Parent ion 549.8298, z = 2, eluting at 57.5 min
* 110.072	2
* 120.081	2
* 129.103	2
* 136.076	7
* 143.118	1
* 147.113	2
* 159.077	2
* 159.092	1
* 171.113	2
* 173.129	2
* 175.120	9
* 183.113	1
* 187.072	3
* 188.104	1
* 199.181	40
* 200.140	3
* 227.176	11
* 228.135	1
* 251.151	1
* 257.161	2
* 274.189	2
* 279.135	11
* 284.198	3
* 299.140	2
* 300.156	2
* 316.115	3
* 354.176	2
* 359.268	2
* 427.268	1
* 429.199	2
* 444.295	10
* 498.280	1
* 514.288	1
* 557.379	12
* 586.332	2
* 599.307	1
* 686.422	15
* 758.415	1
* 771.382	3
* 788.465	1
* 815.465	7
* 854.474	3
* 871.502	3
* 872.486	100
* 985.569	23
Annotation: 872.486 y8, 199.181 a2, 985.569 y9, 686.422 y6, 557.379 y5, 227.176 b2, 444.295 y4, 175.120 y1, 815.465 y7, 284.198 b3, 316.115 int. GEE, 854.474 y8-H2O, 187.072 int. GE, 171.113 int. LG, 429.199 int. LGEE, 300.156 int. LGE, 274.189 y2, 257.161 y2-NH3, 159.077 int. GE-CO, 143.118 int. LG-CO, 427.268 y4-NH3
ID: ILGEELGLVR 0.99
Mods: none
Chemical formula: C49H87N13O15
Bond coverage: 8 of 9
Protein match: Apolipoprotein B-100 isoform X1 (APOB, A0A6J2FF83)
Position in protein: 775-784
Species: Zalophus californianus
Measured neutral mass: 1097.645 Da
Order not fixed by the main ion series: G7-L8

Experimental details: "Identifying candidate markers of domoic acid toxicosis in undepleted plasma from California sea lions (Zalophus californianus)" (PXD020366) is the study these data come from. The sample was prepared from Zalophus californianus. Sample details: material: plasma, undepleted. Digestion protease: trypsin. The experiment used Orbitrap Fusion Lumos as its mass spectrometer.